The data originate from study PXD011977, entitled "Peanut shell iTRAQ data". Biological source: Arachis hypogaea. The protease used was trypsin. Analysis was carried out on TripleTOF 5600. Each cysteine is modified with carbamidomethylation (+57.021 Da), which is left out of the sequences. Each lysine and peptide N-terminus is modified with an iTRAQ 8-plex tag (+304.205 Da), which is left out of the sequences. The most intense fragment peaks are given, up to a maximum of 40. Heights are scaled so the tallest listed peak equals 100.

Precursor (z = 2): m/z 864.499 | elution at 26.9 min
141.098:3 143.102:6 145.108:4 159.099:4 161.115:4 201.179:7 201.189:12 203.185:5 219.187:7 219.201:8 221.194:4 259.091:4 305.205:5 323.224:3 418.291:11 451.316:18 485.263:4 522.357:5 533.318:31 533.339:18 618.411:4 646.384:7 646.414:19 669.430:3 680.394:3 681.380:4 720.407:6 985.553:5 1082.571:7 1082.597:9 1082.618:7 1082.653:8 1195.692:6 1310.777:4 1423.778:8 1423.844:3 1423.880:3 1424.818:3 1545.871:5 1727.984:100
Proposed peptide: LDIPSASAFAK
Certainty: confident, 99%
Modifications: only the fixed ones
Assignments: 451.316 y1, 522.357 y2, 669.430 y3, 985.553 y7, 1082.618 y8, 1195.692 y9, 418.291 b1, 533.318 b2, 646.414 b3, 618.411 a3